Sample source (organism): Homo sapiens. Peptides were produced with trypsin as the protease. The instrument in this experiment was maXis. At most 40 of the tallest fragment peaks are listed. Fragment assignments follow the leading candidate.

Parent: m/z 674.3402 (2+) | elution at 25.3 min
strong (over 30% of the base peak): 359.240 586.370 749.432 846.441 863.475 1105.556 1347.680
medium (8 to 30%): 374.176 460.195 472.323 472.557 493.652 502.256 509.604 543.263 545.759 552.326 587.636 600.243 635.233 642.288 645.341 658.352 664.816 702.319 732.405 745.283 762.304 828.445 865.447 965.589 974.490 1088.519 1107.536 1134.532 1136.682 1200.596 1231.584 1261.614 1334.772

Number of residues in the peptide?
11 residues.

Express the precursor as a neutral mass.
In daltons, 1346.666, from (m/z − 1.00728) × 2.

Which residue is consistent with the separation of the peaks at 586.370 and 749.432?
Here the gap is 163.062, a match for tyrosine (Y) with its residue mass of 163.063.

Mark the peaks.
prec (1347.680), y(5) (586.370), y(9) (1105.556), y(6) (749.432), y(7) (863.475), y(7)-NH3 (846.441), y(3) (359.240), y(8) (974.490), y(4) (472.323), y(9)-NH3 (1088.519), y(6)-NH3 (732.405), b(6)-NH3 (745.283), b(6) (762.304), b(3) (374.176)

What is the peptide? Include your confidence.
EIME(-h2o)NYNIALR (very likely, 90%)

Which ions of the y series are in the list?
y3, y4, y5, y6, y7, y8 and y9.

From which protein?
Complement factor H-related protein 1 (CFHR1, Q03591), residues 271 to 281 (shared; other genes: 1).